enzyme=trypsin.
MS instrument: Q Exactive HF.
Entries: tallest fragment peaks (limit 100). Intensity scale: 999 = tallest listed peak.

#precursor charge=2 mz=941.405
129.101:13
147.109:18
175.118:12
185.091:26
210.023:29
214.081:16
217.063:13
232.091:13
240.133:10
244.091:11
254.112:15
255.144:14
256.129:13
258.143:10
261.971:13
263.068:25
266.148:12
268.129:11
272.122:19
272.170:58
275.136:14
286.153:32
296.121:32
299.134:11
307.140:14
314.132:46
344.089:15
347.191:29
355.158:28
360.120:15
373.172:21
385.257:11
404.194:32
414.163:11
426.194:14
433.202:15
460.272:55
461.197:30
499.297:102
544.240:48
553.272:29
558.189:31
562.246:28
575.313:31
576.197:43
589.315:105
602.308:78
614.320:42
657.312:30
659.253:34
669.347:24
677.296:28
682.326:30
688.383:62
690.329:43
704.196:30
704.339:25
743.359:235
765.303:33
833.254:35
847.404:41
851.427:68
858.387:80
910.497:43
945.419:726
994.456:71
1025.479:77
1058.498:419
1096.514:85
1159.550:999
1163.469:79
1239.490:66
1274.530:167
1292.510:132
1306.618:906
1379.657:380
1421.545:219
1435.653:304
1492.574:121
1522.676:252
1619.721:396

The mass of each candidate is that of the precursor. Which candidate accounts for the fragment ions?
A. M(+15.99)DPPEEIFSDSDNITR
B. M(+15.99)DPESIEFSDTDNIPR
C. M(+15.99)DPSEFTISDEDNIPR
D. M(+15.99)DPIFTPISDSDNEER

M(+15.99)DPSEFTISDEDNIPR (C). A count of matched b and y ions gives 4 for A, 10 for B, 16 for C and 5 for D.

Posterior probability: 0.99
Assignments: {"175.118": "y1", "185.091": "int PS", "255.144": "y2-17", "263.068": "b2", "272.170": "y2", "296.121": "b3-64", "314.132": "int PSE", "360.120": "b3", "385.257": "y3", "461.197": "int PSEF", "499.297": "y4", "558.189": "b5-18", "562.246": "int PSEFT", "576.197": "b5", "614.320": "y5", "743.359": "y6", "858.387": "y7", "945.419": "y8", "1058.498": "y9", "1159.550": "y10", "1306.618": "y11", "1435.653": "y12", "1522.676": "y13", "1619.721": "y14"}